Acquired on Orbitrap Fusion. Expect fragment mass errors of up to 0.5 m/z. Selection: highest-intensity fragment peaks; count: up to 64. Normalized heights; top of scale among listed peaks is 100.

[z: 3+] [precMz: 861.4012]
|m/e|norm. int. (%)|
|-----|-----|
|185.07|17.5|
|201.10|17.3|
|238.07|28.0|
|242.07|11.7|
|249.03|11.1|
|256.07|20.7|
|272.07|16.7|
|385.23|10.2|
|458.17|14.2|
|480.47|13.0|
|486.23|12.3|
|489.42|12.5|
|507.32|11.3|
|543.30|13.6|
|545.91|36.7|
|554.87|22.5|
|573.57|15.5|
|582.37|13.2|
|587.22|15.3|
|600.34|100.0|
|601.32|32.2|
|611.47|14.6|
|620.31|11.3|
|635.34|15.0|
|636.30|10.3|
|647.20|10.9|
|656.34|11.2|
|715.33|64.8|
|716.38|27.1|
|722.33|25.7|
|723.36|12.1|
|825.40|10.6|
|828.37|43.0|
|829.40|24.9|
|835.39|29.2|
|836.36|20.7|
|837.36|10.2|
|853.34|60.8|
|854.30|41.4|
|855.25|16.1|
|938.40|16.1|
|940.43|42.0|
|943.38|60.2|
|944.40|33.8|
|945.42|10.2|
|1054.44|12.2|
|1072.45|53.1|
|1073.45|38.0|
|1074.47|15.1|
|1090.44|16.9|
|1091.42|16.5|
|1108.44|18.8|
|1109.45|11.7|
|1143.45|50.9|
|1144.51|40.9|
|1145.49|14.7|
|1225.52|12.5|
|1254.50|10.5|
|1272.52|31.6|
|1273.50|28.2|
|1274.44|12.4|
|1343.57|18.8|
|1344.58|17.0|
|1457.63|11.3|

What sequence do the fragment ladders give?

The precursor ion at m/z 861.4012 carries charge 3+, so its neutral mass is 2581.182 Da.

y series, C-terminal end first, starting from the mass of water plus a proton (19.018):
y? 185.07: +166.05 = a gap, left open
y? 272.07: +87.00 = S
y? 385.23: +113.16 = L/I
y? 486.23: +101.00 = T
y? 543.30: +57.07 = G
y? 600.34: +57.04 = G
y? 715.33: +114.99 = D
y? 828.37: +113.04 = L/I
y? 943.38: +115.01 = D
y? 1072.45: +129.07 = E
y? 1143.45: +71.00 = A
y? 1272.52: +129.07 = E
y? 1343.57: +71.05 = A
The gap from the last y ion to the whole peptide (MH+) is 1238.62, which corresponds to a gap, left open

The b ions, taken from the N-terminus, build up from a proton (1.007):
b2 242.07: +241.06 = a gap that could be K/Q + L/I
b4 507.32: +265.25 = a gap that could be H + K/Q
b5 635.34: +128.02 = K/Q
b6 722.33: +86.99 = S
b7 853.34: +131.01 = M
b? 1108.44: +255.10 = a gap that could be R + V

Between the cleavages of b 1108.44 and y 1343.57, by the precursor mass: 131.19 = M

These singly charged ions give only part of the sequence: [241.06 Da][265.25 Da](K/Q)SM[255.10 Da]MAEAEDLDGGTLS[166.05 Da]. Leu and Ile weigh the same, so both are written L.

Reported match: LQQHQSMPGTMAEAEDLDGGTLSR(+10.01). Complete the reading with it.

The gap of 241.06 is LQ, calculated 241.143.
The gap of 265.25 is QH, calculated 265.117.
The gap of 255.10 is PGT, calculated 255.122.
The gap of 166.05 is R(+10.01), calculated 166.109.
Peptide mass: 2581.178 Da (calculated).

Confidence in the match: 99%
Assignments:
185.07 y1
242.07 b2
272.07 y2
385.23 y3
486.23 y4
507.32 b4
543.30 y5
554.87 b10++
600.34 y6
601.32 y6 isotope
620.31 b11++
635.34 b5
647.20 b12-NH3++ or b12-H2O++
715.33 y7
716.38 y7 isotope
722.33 b6
723.36 b6 isotope
828.37 y8
829.40 y8 isotope
835.39 b7-H2O
853.34 b7
854.30 b7 isotope
943.38 y9
944.40 y9 isotope
1054.44 y10-H2O
1072.45 y10
1073.45 y10 isotope
1090.44 b10-H2O or b21-H2O++
1108.44 b10
1109.45 b10 isotope
1143.45 y11
1144.51 y11 isotope
1254.50 y12-H2O
1272.52 y12
1273.50 y12 isotope
1343.57 y13
1344.58 y13 isotope
1457.63 y14-NH3